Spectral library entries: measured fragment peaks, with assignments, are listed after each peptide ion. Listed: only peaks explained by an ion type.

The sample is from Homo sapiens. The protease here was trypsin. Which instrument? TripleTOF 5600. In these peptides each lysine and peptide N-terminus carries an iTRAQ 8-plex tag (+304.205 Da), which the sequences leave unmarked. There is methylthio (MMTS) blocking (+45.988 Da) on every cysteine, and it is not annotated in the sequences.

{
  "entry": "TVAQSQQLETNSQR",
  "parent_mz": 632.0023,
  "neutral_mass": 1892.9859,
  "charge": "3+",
  "peak_list": [[175.117,30,"y(1)"],[200.101,12,"internal AQ"],[305.211,8,"intact tag"],[390.207,17,"y(3)"],[406.264,38,"b(1)"],[477.332,12,"a(2)"],[487.319,22,"b(2)-H2O"],[504.248,11,"y(4)"],[505.329,100,"b(2)"],[576.369,62,"b(3)"],[605.299,39,"y(5)"],[704.422,49,"b(4)"],[734.341,66,"y(6)"],[847.429,38,"y(7)"],[919.523,14,"b(6)"],[957.477,14,"y(8)-H2O"],[975.488,16,"y(8)"]]
}
Estimated confidence: firm